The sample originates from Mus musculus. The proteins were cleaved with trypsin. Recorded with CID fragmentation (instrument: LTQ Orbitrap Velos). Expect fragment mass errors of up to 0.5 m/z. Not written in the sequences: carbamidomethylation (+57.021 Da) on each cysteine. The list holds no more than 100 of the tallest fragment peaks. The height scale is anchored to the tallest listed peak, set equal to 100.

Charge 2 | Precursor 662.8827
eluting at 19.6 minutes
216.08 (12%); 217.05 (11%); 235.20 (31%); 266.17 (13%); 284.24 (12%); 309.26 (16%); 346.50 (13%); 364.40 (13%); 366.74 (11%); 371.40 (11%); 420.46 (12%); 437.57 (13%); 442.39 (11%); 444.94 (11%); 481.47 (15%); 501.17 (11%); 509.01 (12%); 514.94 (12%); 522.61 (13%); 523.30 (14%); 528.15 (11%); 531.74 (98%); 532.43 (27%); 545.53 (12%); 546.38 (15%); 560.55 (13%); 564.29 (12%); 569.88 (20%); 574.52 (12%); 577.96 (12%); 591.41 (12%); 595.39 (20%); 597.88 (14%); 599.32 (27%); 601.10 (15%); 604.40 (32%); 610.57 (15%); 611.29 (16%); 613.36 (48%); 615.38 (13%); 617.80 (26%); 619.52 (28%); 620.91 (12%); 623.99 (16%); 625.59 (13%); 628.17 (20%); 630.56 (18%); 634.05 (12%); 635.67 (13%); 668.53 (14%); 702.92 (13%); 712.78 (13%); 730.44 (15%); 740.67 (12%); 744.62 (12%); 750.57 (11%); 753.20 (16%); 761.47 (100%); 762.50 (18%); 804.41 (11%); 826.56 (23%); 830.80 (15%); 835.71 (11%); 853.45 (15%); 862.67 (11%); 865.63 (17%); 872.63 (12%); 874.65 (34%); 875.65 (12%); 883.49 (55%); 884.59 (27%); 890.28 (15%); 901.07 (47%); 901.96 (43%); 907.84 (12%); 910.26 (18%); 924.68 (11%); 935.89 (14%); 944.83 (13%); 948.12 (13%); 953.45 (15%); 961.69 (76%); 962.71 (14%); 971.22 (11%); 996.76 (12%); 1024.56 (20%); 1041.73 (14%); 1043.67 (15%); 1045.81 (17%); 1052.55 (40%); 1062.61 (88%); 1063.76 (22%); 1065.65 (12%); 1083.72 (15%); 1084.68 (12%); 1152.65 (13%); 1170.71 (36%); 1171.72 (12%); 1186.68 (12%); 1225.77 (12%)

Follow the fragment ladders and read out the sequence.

Precursor: m/z 662.8827; charge: 2+; neutral mass: 1323.751 Da.

y fragments, read from the C-terminus, starting with one water and one proton (19.018):
y2 284.24: +265.22 = perhaps H + K/Q (order unknown)
y ion 761.47: +477.23 = a gap, left open
y ion 874.65: +113.18 = L/I
y ion 961.69: +87.04 = S
y ion 1062.61: +100.92 = T
y ion 1225.77: +163.16 = Y
What is left from the last y ion to MH+: 98.99 = V

Take a proton (1.007) as the start and read the b series from the N-terminus:
b ion 364.40: +363.39 = a gap, left open
b ion 564.29: +199.89 = perhaps A + E, or L/I + S, or T + V (order unknown)
b ion 1041.73: +477.44 = a gap, left open
b ion 1170.71: +128.98 = E
From the last b ion to the whole peptide (MH+, less water): 136.04 = a gap, left open

Sequence with mass gaps: VYTSL[gap 477.44]E[gap 136.04]. Mass does not tell L from I, so L stands for either.

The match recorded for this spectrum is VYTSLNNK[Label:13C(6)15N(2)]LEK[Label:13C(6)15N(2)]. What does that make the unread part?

477.44 Da is NNK[Label:13C(6)15N(2)]L, whose residues add up to 477.279.
136.04 Da is K[Label:13C(6)15N(2)], whose residues add up to 136.109.
Its calculated mass is 1323.737 Da, and the precursor gives 1323.751.

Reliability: high
Annotated peaks: y6 = 761.47, y9(2+) = 531.74, y9 = 1062.61, y8 = 961.69, y10(2+) = 613.36, b10 = 1170.71, y7 = 874.65, a2 = 235.20, y9 isotope = 1063.76, y6 isotope = 762.50, b5-H2O = 546.38, y8(2+) = 481.47, y8 isotope = 962.71, b9 = 1041.73, b10-H2O = 1152.65, b3 = 364.40, y10 = 1225.77, b10 isotope = 1171.72, y7 isotope = 875.65, y2 = 284.24, b5 = 564.29